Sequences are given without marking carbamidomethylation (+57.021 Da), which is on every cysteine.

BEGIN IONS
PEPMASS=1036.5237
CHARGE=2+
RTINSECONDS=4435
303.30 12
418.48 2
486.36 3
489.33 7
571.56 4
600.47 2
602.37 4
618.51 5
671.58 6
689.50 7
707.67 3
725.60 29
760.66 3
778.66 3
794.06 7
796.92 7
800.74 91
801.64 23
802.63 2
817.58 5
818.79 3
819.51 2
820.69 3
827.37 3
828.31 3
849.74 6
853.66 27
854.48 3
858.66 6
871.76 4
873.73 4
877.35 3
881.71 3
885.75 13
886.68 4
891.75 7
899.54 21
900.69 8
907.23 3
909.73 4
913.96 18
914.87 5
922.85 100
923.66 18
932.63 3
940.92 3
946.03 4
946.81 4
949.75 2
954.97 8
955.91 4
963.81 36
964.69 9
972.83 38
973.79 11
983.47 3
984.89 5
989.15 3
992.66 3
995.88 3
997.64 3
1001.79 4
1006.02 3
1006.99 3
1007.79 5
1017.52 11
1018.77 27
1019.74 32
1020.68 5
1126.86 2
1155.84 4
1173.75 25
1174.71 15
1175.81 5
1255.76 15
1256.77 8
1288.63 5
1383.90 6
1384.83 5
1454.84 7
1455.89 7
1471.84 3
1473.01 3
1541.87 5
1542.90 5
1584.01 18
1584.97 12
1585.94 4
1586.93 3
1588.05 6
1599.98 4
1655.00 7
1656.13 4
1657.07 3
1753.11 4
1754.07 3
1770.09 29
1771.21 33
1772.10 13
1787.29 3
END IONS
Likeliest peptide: LDKENALDRAEQAEAE(+14.02)QK (85%) / another sequence or form (15%)
Molecular formula: C85H142N26O34 | Theoretical neutral mass: 2071.0182 Da | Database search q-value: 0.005 | Organism: Homo sapiens | Order not shown by the fragments: L1-D2, K3-E4, N5-L7, E16-Q17
Labelled peaks: 418.48 y3; 486.36 b4; 489.33 y4; 618.51 y5; 689.50 y6; 817.58 y7; 899.54 b8; 900.69 b8+i; 922.85 y16^2; 963.81 b17^2; 1017.52 y9; 1126.86 b10; 1173.75 y10; 1174.71 y10+i; 1255.76 b11; 1256.77 b11+i; 1288.63 y11; 1455.89 y13-17; 1584.01 b14; 1584.97 b14+i; 1655.00 b15; 1656.13 b15+i; 1770.09 a16

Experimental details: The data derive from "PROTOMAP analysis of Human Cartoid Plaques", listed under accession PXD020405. Organism of origin: Homo sapiens. Sample details: material: carotid atherosclerotic plaque tissue; clinical group: carotid atherosclerosis; method: SDS-PAGE in-gel tryptic digest, label-free LC-MS/MS; fraction: gel band 14. Digest: trypsin. The experiment used CID for fragmentation. Fragments were measured at unit resolution, so match them within 0.5 m/z.